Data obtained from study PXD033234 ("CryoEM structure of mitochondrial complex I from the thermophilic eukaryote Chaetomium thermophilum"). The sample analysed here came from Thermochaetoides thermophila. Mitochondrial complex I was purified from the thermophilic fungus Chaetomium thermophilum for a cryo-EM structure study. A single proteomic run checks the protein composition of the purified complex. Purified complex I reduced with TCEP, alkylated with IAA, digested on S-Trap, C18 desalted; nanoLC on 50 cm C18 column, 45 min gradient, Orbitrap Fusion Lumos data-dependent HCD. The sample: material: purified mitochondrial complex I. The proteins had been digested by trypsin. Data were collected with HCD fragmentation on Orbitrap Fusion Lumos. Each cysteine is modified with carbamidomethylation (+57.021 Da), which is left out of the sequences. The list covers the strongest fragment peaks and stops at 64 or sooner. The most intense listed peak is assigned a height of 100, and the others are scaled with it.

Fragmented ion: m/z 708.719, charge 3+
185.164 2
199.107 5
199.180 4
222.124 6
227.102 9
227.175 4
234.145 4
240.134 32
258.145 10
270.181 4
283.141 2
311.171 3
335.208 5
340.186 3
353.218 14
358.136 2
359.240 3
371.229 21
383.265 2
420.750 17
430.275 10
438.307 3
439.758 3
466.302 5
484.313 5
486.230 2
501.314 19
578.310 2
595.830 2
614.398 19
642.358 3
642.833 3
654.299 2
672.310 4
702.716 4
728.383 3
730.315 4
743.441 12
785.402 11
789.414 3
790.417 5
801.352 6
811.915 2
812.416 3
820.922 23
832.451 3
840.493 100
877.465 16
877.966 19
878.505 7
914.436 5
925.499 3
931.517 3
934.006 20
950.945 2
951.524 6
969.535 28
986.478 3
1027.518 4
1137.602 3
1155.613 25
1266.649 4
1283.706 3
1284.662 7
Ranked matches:
- EKLLANGDKWEPELAAAIR (99%)
Mods: none | Formula: C95H154N26O29 | Explained intensity: 85% | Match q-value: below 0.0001 | Species: Chaetomium thermophilum | Measured neutral mass: 2123.135 Da | Stretches of unproven order: E1-K2, G7-D8, A17-R19
Peak labels:
359.24 → y3+ +AIR
430.28 → y4+ +A
501.31 → y5+ +A
614.40 → y6+ +L
743.44 → y7+ +E
840.49 → y8+ +P
420.75 → y8++
1283.71 → y11+ +KWE
642.36 → y11++
728.38 → y13++ +GD
785.40 → y14++ +N
820.92 → y15++ +A
877.47 → y16++ +L
934.01 → y17++ +L
258.15 → b2+ +EK
371.23 → b3+ +L
484.31 → b4+ +L
969.54 → b9+
1155.61 → b10+ +W
578.31 → b10++
1284.66 → b11+ +E
642.83 → b11++
812.42 → b14++ +PEL
811.92 → y15-H2O++
925.50 → y17-NH3++
240.13 → b2-H2O+
353.22 → b3-H2O+
466.30 → b4-H2O+
234.15 → b4-NH3++
951.52 → b9-H2O+
1137.60 → b10-H2O+
1266.65 → b11-H2O+
702.72 → precursor-H2O+++
199.11 → int EP-CO
199.18 → int LL-CO
227.10 → int EP
227.18 → int LL
340.19 → int PEL
358.14 → int ANGD
877.97 → y16++ isotope